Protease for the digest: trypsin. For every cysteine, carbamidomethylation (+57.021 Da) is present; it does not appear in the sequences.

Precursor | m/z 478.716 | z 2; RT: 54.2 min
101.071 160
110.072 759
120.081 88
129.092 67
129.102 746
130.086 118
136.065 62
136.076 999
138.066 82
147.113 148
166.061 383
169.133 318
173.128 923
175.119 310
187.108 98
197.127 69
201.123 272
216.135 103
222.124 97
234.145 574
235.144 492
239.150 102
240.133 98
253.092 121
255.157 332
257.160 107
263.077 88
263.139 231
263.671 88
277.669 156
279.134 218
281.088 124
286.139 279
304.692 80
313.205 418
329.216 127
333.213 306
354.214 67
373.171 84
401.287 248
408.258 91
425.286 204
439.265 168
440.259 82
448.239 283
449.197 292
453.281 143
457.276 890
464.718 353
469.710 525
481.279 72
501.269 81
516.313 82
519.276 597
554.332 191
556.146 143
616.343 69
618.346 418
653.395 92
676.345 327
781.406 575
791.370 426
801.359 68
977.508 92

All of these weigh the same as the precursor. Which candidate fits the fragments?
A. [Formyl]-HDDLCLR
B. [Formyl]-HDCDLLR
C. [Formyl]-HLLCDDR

B: [Formyl]-HDCDLLR.

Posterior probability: 85%
Assigned peaks: y1 = 175.12, y3 = 401.29, y4 = 516.31, y5 = 676.35, y6 = 791.37, b1 = 166.06, b2 = 281.09, b4 = 556.15, b2-18 = 263.08, a1 = 138.07, a2 = 253.09, parent-18^2 = 469.71, H immonium = 110.07